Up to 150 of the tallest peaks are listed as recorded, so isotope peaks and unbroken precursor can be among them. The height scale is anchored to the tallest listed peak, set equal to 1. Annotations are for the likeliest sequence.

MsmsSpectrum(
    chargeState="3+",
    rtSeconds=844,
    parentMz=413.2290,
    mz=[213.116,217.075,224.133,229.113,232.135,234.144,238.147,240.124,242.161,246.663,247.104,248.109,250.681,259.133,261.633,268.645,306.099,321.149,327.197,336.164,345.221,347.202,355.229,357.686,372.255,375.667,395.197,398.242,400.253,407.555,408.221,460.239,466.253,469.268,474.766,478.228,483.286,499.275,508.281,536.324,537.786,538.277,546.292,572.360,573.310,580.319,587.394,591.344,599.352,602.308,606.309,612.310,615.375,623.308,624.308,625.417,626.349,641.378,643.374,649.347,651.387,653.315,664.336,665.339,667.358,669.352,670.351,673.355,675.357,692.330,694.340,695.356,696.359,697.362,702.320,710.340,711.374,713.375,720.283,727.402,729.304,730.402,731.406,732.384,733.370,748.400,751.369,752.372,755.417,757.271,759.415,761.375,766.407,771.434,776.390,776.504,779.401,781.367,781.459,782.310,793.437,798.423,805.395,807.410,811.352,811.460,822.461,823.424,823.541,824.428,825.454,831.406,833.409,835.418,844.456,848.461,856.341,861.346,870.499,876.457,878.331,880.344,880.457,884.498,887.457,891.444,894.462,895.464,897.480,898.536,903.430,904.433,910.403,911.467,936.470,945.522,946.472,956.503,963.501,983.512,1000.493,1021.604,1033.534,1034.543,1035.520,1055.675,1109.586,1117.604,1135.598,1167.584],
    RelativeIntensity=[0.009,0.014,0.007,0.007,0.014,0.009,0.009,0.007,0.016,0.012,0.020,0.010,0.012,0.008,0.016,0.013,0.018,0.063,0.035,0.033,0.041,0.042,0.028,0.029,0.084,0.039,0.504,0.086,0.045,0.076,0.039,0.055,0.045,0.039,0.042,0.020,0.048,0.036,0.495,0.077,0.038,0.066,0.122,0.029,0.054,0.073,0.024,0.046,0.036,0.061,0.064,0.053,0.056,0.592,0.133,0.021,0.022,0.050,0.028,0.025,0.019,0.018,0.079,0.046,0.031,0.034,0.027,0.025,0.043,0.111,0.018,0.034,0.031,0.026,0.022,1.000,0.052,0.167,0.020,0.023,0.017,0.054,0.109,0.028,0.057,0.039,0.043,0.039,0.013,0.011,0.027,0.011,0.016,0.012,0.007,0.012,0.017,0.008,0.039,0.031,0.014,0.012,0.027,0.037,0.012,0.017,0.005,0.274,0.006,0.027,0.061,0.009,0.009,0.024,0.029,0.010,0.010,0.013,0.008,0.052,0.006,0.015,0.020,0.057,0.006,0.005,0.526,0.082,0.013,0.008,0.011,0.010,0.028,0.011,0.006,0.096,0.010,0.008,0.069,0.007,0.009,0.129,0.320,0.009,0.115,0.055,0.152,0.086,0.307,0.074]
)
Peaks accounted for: [(229.113, "internal DL"), (321.149, "y2-NH3"), (327.197, "b3-NH3"), (395.197, "y3"), (400.253, "internal SKAL"), (407.555, "p-NH3³⁺"), (508.281, "y4"), (546.292, "y10-H2O²⁺"), (615.375, "b6"), (623.308, "y5"), (624.308, "y5 M+1"), (692.330, "y6-H2O"), (710.340, "y6"), (713.375, "b7-NH3"), (730.402, "b7"), (823.424, "y7"), (824.428, "y7 M+1"), (876.457, "y8-H2O"), (894.462, "y8"), (895.464, "y8 M+1"), (1109.586, "y10")]
Hits:
- KSKALSDLGRY, 99%
Chemical formula: C54H92N16O17; Monoisotopic mass: 1236.6826 Da; Bond coverage: 7 of 10; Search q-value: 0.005

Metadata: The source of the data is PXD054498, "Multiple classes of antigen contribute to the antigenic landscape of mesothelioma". Species: Homo sapiens. Conditions of this sample: material: pleural effusion cells; clinical group: epithelioid malignant pleural mesothelioma; extract: HLA class I peptides (W6/32 immunoprecipitation). The analysis was done without digesting the sample with a protease. MS/MS acquired on Bruker Daltonics timsTOF series.